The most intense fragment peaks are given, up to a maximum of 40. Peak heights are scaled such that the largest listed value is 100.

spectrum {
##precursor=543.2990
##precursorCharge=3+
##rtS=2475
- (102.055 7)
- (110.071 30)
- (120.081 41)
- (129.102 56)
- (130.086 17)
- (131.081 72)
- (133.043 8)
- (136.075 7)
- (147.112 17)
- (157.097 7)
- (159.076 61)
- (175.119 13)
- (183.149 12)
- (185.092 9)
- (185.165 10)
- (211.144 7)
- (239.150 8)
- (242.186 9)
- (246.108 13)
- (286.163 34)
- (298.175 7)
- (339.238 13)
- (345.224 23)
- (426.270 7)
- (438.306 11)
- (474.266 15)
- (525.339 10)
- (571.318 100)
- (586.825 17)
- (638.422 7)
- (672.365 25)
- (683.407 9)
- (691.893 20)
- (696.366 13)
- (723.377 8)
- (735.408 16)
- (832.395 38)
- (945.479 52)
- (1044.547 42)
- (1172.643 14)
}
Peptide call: SASPLKVLC[Carbamidomethyl]TPEGIR, 99%
Calculated monoisotopic mass: 1626.8763 Da | Error: -0.7 ppm | Matched intensity: 74% | Protein match: Myomesin-2 (MYOM2, P54296) | Protein's organism: Homo sapiens
Fragment matches: imm(E) 102.055, a2 131.081, imm(C(cam)) 133.043, int. SP-CO 157.097, b2 159.076, y1 175.119, int. PL-CO 183.149, int. SP 185.092, int. PL 211.144, int. LK 242.186, b3 246.108, y5²⁺ 286.163, int. SPL 298.175, int. PLK 339.238, y3 345.224, int. SPLK 426.270, int. PLKV 438.306, y4 474.266, y5 571.318, y10²⁺ 586.825, y6 672.365, b7 683.407, y12²⁺ 691.893, y13²⁺ 735.408, y7 832.395, y8 945.479, y9 1044.547, y10 1172.643

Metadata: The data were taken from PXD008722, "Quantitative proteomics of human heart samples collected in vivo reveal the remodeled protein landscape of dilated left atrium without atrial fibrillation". Derived from Homo sapiens. Conditions of this sample: material: right atrium biopsy; clinical group: mitral valve regurgitation; fraction: 3. Peptides were produced with trypsin as the protease. Note that the data were acquired on Q Exactive with HCD fragmentation.